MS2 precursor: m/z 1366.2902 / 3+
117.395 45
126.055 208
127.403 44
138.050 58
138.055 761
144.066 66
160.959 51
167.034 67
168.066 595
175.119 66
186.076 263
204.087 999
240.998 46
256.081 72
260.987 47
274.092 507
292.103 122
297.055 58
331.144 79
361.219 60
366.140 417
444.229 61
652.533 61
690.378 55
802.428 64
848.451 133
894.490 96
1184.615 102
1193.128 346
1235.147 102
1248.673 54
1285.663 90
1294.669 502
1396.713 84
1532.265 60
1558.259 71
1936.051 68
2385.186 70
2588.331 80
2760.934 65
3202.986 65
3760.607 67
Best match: GC(+57.02)LLLSHLN(+1710.60)ETVTVSASLESVR picked at isotope +1
Confidence: 90%
Mods: carbamidomethylation on C2 and an N-glycan of composition HexNAc3Hex5NeuAc1 on N9
Formula: C166H279N33O83S
Intensity explained: 77%
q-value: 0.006
Taxon: Bos taurus
Neutral mass: 4095.849 Da (M+1 peak)
Residues whose order the peaks leave open: G1-L3, L5-L8, N9-E10, T11-V14, S15-A16, S17-E19, S20-V21
Peak assignments:
138.06 → oxonium HexNAc fragment
144.07 → oxonium HexNAc fragment
168.07 → oxonium HexNAc-2H2O
175.12 → y1
186.08 → oxonium HexNAc-H2O
204.09 → oxonium HexNAc
274.09 → oxonium NeuAc-H2O
292.10 → oxonium NeuAc
331.14 → b3
361.22 → y3
366.14 → oxonium HexHexNAc
444.23 → b4
690.38 → y6
848.45 → y8
894.49 → b8
1193.13 → Y0(2+)
1248.67 → y12
1294.67 → Y1(2+)
1558.26 → Y4(2+)
2588.33 → Y1

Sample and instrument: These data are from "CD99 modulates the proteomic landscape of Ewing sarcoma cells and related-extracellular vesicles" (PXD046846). Species of origin: Homo sapiens. The sample: strain: TC-71; material: extracellular vesicles from cell culture medium; health: Ewing sarcoma; medium: IMDM with 10% vesicle-depleted fetal bovine serum; time: 24 h conditioning; extract: RIPA lysate, tryptic digest. The digesting enzyme was trypsin. MS instrument: Q Exactive.